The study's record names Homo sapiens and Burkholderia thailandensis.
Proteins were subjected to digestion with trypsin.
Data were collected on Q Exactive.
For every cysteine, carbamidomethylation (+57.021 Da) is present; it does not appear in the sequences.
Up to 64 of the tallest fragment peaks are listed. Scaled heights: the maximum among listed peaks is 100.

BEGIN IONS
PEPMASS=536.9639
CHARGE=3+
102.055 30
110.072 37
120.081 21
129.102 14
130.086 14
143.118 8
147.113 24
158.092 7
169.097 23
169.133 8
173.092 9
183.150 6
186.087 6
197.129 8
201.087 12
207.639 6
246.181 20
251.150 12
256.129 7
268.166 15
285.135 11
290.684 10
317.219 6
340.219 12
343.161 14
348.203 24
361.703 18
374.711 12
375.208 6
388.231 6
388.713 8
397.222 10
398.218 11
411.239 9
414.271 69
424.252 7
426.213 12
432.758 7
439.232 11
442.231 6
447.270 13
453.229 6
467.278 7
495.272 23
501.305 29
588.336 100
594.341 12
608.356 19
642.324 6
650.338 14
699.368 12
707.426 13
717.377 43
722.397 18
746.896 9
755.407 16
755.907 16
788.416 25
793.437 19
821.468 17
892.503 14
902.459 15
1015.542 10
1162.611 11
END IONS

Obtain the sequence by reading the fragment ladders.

Precursor m/z 536.9639 at 3+ works out to 1607.870 Da neutral mass.

y ladder, read from the C-terminal end, beginning with water plus a proton (19.018):
y1 147.113: +128.095 = K
y2 246.181: +99.068 = V
y3 317.219: +71.038 = A
y4 414.271: +97.052 = P
y5 501.305: +87.034 = S
y6 588.336: +87.031 = S
y7 717.377: +129.041 = E
y8 788.416: +71.039 = A
y9 902.459: +114.043 = N
y10 1015.542: +113.083 = L/I
y11 1162.611: +147.069 = F
Last y -> MH+ (whole peptide): 446.27 = a gap that this step does not resolve

b ladder, starting at 1.007 for a proton, read from the N-terminus:
b2 197.129: +196.122 = maybe P + V; order not shown
b4 447.270: +250.141 = maybe H + L/I; order not shown
b5 594.341: +147.071 = F
b6 707.426: +113.085 = L/I
b7 821.468: +114.042 = N
b8 892.503: +71.035 = A

Reading, N- to C-terminus: [gap 196.122][gap 250.141]FLNAESSPAVK (unresolved stretches are given as masses). L = Leu or Ile.

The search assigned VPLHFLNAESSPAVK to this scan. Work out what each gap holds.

196.122 = VP (calculated 196.121)
250.141 = LH (calculated 250.143)
Total: 1607.867 Da calculated, 1607.870 Da from the precursor.

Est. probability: 99%
Fragment assignments:
m/z 147.113: y1
m/z 246.181: y2
m/z 317.219: y3
m/z 414.271: y4
m/z 207.639: y4++
m/z 501.305: y5
m/z 588.336: y6
m/z 717.377: y7
m/z 788.416: y8
m/z 902.459: y9
m/z 1015.542: y10
m/z 1162.611: y11
m/z 650.338: y12++
m/z 755.407: y14++
m/z 197.129: b2
m/z 447.270: b4
m/z 594.341: b5
m/z 707.426: b6
m/z 821.468: b7
m/z 411.239: b7++
m/z 892.503: b8
m/z 129.102: y1-H2O
m/z 130.086: y1-NH3
m/z 699.368: y7-H2O
m/z 746.896: y14-NH3++
m/z 169.133: a2
m/z 158.092: int(NA-CO)
m/z 169.097: int(PA)
m/z 173.092: int(AE-CO)
m/z 186.087: int(NA)
m/z 201.087: int(AE)
m/z 251.150: int(LH)
m/z 256.129: int(SPA)
m/z 268.166: int(PAV)
m/z 285.135: int(HF)
m/z 343.161: int(SSPA)
m/z 348.203: int(PLH)
m/z 398.218: int(LHF)
m/z 495.272: int(PLHF)
m/z 608.356: int(PLHFL)
m/z 722.397: int(PLHFLN)
m/z 102.055: imm E
m/z 110.072: imm H
m/z 120.081: imm F
m/z 755.907: y14++ M+1